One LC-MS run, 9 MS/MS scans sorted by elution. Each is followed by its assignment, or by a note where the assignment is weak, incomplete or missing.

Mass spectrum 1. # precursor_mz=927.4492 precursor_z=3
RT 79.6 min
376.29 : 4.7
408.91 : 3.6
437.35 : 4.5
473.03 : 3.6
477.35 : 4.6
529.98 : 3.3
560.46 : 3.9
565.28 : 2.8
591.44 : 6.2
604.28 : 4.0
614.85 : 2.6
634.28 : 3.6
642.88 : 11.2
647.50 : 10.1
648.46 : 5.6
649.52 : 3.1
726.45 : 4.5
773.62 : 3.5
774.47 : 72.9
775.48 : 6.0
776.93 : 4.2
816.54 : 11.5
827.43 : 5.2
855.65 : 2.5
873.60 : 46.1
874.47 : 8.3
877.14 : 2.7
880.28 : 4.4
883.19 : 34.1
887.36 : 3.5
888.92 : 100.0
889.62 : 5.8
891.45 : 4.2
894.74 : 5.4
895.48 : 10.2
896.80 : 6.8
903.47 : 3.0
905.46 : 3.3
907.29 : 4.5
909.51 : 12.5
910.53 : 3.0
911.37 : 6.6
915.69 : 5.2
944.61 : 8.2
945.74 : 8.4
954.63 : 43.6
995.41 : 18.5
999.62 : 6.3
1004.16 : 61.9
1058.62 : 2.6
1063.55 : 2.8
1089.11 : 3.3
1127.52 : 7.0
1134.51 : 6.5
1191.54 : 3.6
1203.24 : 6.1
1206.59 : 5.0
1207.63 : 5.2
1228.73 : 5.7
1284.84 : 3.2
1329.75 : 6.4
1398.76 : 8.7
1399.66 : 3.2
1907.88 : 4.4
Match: [TMT6plex]-NEMGIPQQTTS[Phospho]PENAGPQNTK[TMT6plex]
Match confidence: 0.98
Next best: none close
Interpreted peaks: 376.29 (y1) | 477.35 (y2) | 591.44 (y3) | 816.54 (y5) | 408.91 (y5²⁺) | 873.60 (y6) | 437.35 (y6²⁺) | 944.61 (y7) | 473.03 (y7²⁺) | 1058.62 (y8) | 529.98 (y8²⁺) | 1284.84 (y10) | 642.88 (y10²⁺) | 726.45 (y11²⁺) | 776.93 (y12²⁺) | 827.43 (y13²⁺) | 891.45 (y14²⁺) | 1004.16 (y16²⁺) | 1089.11 (y18²⁺) | 604.28 (b3) | 774.47 (b5) | 999.62 (b7) | 1127.52 (b8) | 1228.73 (b9) | 1329.75 (b10) | 1907.88 (b15) | 954.63 (b15²⁺) | 1203.24 (b20²⁺) | 855.65 (y6-H2O) | 1398.76 (b11-H3PO4) | 905.46 (b15-H3PO4²⁺) | 945.74 (b15-H2O²⁺) | 995.41 (y16-H2O²⁺ or y16-NH3²⁺) | 775.48 (b5+i) | 874.47 (y6+i) | 1399.66 (b11-H3PO4+i)

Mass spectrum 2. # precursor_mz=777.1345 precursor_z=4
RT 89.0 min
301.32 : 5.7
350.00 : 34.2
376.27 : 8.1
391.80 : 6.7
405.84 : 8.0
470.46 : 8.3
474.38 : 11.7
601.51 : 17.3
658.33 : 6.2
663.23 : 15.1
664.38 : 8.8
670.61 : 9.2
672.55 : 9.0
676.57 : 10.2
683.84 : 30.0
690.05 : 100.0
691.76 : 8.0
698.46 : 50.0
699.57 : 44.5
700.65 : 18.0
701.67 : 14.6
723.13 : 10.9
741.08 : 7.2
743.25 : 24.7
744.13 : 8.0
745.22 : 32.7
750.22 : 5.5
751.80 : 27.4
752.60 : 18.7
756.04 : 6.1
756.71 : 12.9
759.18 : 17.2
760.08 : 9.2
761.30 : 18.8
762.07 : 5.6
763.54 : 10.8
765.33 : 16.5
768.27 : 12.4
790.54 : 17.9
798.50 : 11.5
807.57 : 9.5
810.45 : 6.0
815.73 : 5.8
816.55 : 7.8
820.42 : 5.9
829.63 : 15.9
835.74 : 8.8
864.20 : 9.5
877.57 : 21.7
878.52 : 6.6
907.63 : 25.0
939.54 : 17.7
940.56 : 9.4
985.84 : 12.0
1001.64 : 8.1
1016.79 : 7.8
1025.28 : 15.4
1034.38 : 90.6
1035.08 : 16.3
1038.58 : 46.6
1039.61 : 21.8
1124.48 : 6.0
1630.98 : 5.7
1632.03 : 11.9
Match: [TMT6plex]-QTM[Oxidation]GFEVPGVSSEENGHSFHTPQK[TMT6plex] via the M+1 peak
Match confidence: 0.80
Next best: [TMT6plex]-QTM[Oxidation]GFEVPGVSSEEN[Deamidated]GHSFHTPQK[TMT6plex] (prob. 0.20)
Interpreted peaks for the leading candidate: 376.27 (y1) | 601.51 (y3) | 301.32 (y3²⁺) | 691.76 (y10²⁺) | 756.04 (y11²⁺) | 820.42 (y12²⁺) | 864.20 (y13²⁺) | 907.63 (y14²⁺) | 985.84 (y16²⁺) | 1034.38 (y17²⁺) | 723.13 (y18³⁺) | 663.23 (b4) | 810.45 (b5) | 405.84 (b5²⁺) | 939.54 (b6) | 470.46 (b6²⁺) | 1038.58 (b7) | 1016.79 (b17²⁺) | 835.74 (b21³⁺) | 1025.28 (y17-H2O²⁺) | 683.84 (y17-H2O³⁺) | 1124.48 (b19-H2O²⁺) | 690.05 (y17³⁺ or b11²⁺) | 940.56 (b6+i) | 1039.61 (b7+i)

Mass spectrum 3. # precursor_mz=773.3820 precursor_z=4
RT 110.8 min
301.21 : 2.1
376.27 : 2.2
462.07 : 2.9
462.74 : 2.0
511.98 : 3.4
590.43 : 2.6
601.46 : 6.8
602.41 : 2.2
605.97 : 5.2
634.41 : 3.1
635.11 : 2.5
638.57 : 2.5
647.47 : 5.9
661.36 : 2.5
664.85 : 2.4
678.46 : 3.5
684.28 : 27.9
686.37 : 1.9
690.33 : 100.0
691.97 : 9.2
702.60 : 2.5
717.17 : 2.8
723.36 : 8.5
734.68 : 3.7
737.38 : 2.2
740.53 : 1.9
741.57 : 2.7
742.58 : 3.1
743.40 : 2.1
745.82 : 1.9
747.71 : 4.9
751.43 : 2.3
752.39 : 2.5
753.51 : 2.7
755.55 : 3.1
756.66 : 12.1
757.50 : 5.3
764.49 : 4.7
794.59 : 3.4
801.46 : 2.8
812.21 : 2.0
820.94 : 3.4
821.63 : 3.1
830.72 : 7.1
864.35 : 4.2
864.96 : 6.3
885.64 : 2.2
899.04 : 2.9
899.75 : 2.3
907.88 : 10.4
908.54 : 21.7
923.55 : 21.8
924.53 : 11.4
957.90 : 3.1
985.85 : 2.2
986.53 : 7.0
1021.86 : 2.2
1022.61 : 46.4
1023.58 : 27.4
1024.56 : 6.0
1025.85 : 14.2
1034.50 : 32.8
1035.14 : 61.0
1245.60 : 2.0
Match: [TMT6plex]-QTMGFEVPGVSSEEN[Deamidated]GHSFHTPQK[TMT6plex] via the M+1 peak
Match confidence: 0.90
Next best: none close
Interpreted peaks: 376.27 (y1) | 601.46 (y3) | 702.60 (y4) | 634.41 (y9²⁺) | 691.97 (y10²⁺) | 756.66 (y11²⁺) | 820.94 (y12²⁺) | 907.88 (y14²⁺) | 1034.50 (y17²⁺) | 690.33 (y17³⁺) | 723.36 (y18³⁺) | 590.43 (b3) | 647.47 (b4) | 794.59 (b5) | 923.55 (b6) | 1022.61 (b7) | 1025.85 (y17-H2O²⁺) | 684.28 (y17-H2O³⁺) | 602.41 (y3+i) | 924.53 (b6+i) | 1023.58 (b7+i)

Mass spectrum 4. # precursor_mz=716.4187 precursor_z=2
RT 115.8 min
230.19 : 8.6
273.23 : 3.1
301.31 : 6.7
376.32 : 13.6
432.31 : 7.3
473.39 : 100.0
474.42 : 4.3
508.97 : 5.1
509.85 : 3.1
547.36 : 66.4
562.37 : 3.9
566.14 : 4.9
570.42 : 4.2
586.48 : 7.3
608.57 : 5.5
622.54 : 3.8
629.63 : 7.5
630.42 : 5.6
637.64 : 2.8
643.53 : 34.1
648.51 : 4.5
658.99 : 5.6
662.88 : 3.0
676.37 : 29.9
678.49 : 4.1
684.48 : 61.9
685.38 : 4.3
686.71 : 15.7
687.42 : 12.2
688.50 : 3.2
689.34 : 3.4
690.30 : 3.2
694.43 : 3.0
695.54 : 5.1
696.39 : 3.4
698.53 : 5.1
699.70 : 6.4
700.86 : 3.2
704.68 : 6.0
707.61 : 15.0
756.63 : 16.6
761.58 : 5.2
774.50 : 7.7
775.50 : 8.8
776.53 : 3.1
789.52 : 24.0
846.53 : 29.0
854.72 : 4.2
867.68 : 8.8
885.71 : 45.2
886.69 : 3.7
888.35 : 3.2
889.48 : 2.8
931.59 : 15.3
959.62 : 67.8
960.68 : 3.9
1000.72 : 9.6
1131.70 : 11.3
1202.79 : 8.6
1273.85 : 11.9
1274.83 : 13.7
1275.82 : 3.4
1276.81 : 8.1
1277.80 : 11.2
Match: [TMT6plex]-AMDEIGLPK[TMT6plex]
Match confidence: 0.99
Next best: none close
Interpreted peaks: 376.32 (y1) | 473.39 (y2) | 586.48 (y3) | 643.53 (y4) | 756.63 (y5) | 885.71 (y6) | 1000.72 (y7) | 1131.70 (y8) | 301.31 (b1) | 432.31 (b2) | 547.36 (b3) | 676.37 (b4) | 789.52 (b5) | 846.53 (b6) | 959.62 (b7) | 867.68 (y6-H2O) | 273.23 (a1) | 648.51 (a4) | 761.58 (a5) | 931.59 (a7) | 707.61 (prec-H2O²⁺) | 474.42 (y2+i) | 886.69 (y6+i) | 960.68 (b7+i)

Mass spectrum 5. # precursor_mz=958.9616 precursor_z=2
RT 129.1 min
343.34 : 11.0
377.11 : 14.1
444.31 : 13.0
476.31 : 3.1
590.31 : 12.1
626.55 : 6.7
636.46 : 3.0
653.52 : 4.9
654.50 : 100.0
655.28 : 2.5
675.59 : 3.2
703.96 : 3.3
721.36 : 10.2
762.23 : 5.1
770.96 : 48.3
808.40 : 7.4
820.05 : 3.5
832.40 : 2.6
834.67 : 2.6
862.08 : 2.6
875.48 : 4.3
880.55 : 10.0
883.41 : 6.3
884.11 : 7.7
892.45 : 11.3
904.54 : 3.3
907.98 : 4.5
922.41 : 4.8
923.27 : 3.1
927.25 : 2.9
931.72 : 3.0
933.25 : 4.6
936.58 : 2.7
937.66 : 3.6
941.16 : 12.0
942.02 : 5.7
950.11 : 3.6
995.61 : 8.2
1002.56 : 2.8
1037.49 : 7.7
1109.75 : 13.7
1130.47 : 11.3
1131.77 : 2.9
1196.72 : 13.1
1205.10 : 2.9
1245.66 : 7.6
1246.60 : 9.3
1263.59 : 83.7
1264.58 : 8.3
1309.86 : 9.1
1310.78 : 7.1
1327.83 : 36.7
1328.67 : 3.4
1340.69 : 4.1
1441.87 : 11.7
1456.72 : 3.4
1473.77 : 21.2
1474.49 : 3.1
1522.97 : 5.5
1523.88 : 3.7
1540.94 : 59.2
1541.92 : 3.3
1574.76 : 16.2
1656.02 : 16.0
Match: [TMT6plex]-LTPLPEDNSMNVDQD
Match confidence: 0.99
Next best: none close
Interpreted peaks: 377.11 (y3) | 476.31 (y4) | 590.31 (y5) | 721.36 (y6) | 808.40 (y7) | 922.41 (y8) | 1037.49 (y9) | 1263.59 (y11) | 1473.77 (y13) | 1574.76 (y14) | 343.34 (b1) | 444.31 (b2) | 654.50 (b4) | 880.55 (b6) | 995.61 (b7) | 1109.75 (b8) | 1196.72 (b9) | 1327.83 (b10) | 1441.87 (b11) | 1540.94 (b12) | 1656.02 (b13) | 904.54 (y8-H2O) | 1245.66 (y11-H2O) | 1246.60 (y11-NH3) | 1456.72 (y13-NH3) | 636.46 (b4-H2O) | 1309.86 (b10-H2O) | 1522.97 (b12-H2O) | 626.55 (a4) | 950.11 (prec-H2O²⁺) | 923.27 (y8+i) | 1264.58 (y11+i) | 1328.67 (b10+i) | 1541.92 (b12+i)

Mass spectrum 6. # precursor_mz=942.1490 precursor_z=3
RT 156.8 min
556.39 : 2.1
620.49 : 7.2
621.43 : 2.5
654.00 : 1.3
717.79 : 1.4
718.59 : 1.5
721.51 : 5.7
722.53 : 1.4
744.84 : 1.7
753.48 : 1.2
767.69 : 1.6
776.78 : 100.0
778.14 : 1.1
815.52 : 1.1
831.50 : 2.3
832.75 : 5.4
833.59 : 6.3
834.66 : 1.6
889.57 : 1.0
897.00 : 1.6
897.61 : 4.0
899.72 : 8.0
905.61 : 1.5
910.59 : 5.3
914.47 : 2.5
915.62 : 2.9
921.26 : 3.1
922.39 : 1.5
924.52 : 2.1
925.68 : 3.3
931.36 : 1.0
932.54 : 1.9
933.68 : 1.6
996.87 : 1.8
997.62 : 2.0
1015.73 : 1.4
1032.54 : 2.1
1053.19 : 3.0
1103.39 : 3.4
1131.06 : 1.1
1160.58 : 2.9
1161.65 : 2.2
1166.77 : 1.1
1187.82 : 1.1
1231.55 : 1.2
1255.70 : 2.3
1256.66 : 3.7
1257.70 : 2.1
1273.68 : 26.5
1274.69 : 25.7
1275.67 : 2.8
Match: NENPVDYTVQIPPSTTYAITPM[Oxidation]K[TMT6plex]
Match confidence: 0.90
Next best: none close
Interpreted peaks: 620.49 (y3) | 721.51 (y4) | 776.78 (y12²⁺) | 1032.54 (b9) | 1160.58 (b10) | 1273.68 (b11) | 1255.70 (b11-H2O) | 1256.66 (b11-NH3) | 621.43 (y3+i) | 722.53 (y4+i) | 1161.65 (b10+i) | 1257.70 (b11-NH3+i) | 1274.69 (b11+i)

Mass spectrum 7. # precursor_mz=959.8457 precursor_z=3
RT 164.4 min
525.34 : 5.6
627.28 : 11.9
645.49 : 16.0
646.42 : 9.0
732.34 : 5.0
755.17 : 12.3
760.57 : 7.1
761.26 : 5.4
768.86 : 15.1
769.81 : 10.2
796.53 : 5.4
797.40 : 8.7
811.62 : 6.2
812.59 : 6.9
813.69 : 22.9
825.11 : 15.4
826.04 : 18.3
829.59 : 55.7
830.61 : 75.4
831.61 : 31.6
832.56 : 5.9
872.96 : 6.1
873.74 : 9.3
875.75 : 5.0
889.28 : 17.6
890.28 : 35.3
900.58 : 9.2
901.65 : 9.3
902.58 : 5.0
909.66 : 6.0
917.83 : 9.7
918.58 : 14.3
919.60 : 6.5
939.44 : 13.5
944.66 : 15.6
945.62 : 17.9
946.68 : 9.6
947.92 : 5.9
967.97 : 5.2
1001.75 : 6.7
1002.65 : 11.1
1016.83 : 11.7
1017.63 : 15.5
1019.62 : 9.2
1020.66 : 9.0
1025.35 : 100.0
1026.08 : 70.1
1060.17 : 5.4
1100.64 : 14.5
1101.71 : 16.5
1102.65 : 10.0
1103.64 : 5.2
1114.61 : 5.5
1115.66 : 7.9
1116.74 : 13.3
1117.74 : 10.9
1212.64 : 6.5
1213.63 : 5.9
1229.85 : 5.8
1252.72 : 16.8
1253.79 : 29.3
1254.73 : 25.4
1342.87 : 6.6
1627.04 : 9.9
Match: [TMT6plex]-ASLEEIENHPWLQ[Deamidated]GVDPSPATK[TMT6plex]
Match confidence: 0.70
Next best: [TMT6plex]-ASLEEIEN[Deamidated]HPWLQGVDPSPATK[TMT6plex] (prob. 0.10); [TMT6plex]-ASLEEIENHPWLQGVDPSPATK[TMT6plex] via the M+1 peak (prob. 0.05)
Interpreted peaks for the leading candidate: 645.49 (y4) | 829.59 (y6) | 944.66 (y7) | 1100.64 (y9) | 1229.85 (y10) | 1342.87 (y11) | 813.69 (y13²⁺) | 939.44 (y15²⁺) | 1060.17 (y17²⁺) | 1001.75 (b7) | 1115.66 (b8) | 1252.72 (b9) | 768.86 (b11²⁺) | 825.11 (b12²⁺) | 1025.35 (b16²⁺) | 811.62 (y6-H2O) | 812.59 (y6-NH3) | 1212.64 (y10-NH3) | 646.42 (y4+i) | 1213.63 (y10-NH3+i)

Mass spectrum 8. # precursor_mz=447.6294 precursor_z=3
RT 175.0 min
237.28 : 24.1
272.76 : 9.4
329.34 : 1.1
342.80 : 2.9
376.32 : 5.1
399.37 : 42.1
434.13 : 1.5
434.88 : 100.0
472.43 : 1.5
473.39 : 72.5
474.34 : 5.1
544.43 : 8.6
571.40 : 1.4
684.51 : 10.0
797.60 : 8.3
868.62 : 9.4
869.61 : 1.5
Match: [TMT6plex]-PLMLIAPK[TMT6plex]
Match confidence: 0.90
Next best: none close
Interpreted peaks: 376.32 (y1) | 473.39 (y2) | 237.28 (y2²⁺) | 544.43 (y3) | 272.76 (y3²⁺) | 571.40 (b3) | 684.51 (b4) | 342.80 (b4²⁺) | 797.60 (b5) | 399.37 (b5²⁺) | 868.62 (b6) | 434.88 (b6²⁺) | 869.61 (b6+i)

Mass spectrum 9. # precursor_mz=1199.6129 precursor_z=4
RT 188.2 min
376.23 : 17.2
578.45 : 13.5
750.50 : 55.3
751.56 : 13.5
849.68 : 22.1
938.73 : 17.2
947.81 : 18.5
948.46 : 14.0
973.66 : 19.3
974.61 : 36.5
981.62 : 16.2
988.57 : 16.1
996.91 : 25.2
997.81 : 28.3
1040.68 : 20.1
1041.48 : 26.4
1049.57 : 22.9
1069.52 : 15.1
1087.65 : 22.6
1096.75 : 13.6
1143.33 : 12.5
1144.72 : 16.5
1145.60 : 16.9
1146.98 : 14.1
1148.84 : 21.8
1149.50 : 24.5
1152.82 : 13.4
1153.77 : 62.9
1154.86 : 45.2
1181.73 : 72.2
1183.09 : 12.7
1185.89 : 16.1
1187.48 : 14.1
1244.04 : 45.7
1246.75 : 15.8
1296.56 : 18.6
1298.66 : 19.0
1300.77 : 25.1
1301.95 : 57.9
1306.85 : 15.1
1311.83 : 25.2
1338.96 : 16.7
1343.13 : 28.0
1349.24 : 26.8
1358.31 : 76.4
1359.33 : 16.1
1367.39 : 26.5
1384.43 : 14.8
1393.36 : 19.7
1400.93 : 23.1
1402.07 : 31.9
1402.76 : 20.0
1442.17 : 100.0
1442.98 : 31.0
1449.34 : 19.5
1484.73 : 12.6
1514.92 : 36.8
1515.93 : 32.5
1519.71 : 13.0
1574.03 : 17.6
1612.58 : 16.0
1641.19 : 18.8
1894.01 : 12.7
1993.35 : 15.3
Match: [TMT6plex]-VQEEPELVFTLGDC[Carbamidomethyl]DVIQALDLSVPLMDVGETAMVTADSK[TMT6plex] via the M+2 peak
Match confidence: 0.85
Next best: none close
Interpreted peaks: 578.45 (y3) | 750.50 (y5) | 849.68 (y6) | 1152.82 (y9) | 1894.01 (y16) | 947.81 (y16²⁺) | 1040.68 (y18²⁺) | 1246.75 (y22²⁺) | 1367.39 (y24²⁺) | 1153.77 (b8) | 1300.77 (b9) | 1514.92 (b11) | 981.62 (b15²⁺) | 1087.65 (b17²⁺) | 1244.04 (b20²⁺) | 1612.58 (b27-H2O²⁺) | 751.56 (y5+i) | 1515.93 (b11+i)

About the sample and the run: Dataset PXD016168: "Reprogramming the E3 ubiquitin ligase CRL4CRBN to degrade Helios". Taxon: Homo sapiens. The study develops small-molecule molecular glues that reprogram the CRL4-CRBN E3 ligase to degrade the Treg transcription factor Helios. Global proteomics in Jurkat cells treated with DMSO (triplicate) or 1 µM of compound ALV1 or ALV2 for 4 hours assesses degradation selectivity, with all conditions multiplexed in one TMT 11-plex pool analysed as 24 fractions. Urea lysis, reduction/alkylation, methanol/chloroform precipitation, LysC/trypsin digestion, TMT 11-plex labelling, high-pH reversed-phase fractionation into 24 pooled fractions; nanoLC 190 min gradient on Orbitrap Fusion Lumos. Experimental condition: run type: fraction series; strain: Jurkat; material: cells; health: T-cell acute lymphoblastic leukemia cell line; time: 4 hours; tmt channels: vehicle (DMSO) x3, ALV1 1 µM, ALV2 1 µM; fraction: 20. Digestion of the proteins employed trypsin. Measured on Orbitrap Fusion Lumos (CID). Low-resolution MS/MS; allow 0.5 m/z on fragment masses.